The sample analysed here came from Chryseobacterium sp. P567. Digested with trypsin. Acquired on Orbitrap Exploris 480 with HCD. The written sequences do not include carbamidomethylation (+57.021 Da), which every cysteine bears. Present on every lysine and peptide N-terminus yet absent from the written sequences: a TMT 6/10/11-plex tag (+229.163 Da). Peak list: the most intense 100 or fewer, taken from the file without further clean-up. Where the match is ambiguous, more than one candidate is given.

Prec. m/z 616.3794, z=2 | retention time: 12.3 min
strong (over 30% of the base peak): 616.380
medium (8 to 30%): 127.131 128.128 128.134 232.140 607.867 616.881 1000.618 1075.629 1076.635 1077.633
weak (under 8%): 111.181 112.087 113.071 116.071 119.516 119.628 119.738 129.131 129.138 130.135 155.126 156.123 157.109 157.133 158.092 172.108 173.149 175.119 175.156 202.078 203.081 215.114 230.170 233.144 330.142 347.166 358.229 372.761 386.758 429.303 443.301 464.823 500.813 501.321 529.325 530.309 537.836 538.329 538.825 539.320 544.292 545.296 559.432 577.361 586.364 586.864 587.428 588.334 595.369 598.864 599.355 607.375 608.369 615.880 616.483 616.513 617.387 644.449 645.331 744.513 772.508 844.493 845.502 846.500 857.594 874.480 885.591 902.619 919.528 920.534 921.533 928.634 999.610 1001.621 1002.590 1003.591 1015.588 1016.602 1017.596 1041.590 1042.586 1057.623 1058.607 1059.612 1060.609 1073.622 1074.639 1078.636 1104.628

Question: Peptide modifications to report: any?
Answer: None to report.

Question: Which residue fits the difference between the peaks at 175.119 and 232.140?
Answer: It works out to 57.021, which fits glycine (G) (residue mass 57.021).

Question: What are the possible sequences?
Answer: KGQIDGR (confident)

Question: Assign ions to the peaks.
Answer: imm(R-NH3) 112.087 | tag reporter 127.131 | tag reporter 128.128 | tag reporter 128.134 | tag reporter 129.131 | tag reporter 129.138 | tag reporter 130.135 | y1-H2O 157.109 | y1-NH3 158.092 | y1 175.119 | y2-NH3 215.114 | tag ion 230.170 | y2 232.140 | y2 13C 233.144 | y3-NH3 330.142 | y3 347.166 | b4++ 443.301 | b5++ 500.813 | b6++ 529.325 | a1 559.432 | b1 587.428 | parent-H2O++ 607.375 | parent-NH3++ 607.867 | parent-NH3++ 13C 608.369 | parent++ 616.380 | parent++ 13C 616.881 | parent++ 13C2 617.387 | b2 644.449 | y6 645.331 | a3 744.513 | b3 772.508 | a4 857.594 | b4 885.591 | b5 1000.618 | b5 13C 1001.621

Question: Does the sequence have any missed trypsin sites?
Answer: 1, C-terminal to K1.

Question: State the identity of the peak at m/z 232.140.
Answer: m/z 232.140, ion y2, the last 2 residues (GR), charge 1+.

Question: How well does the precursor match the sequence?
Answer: The m/z calculates to 616.3798, so the error is -0.6 ppm.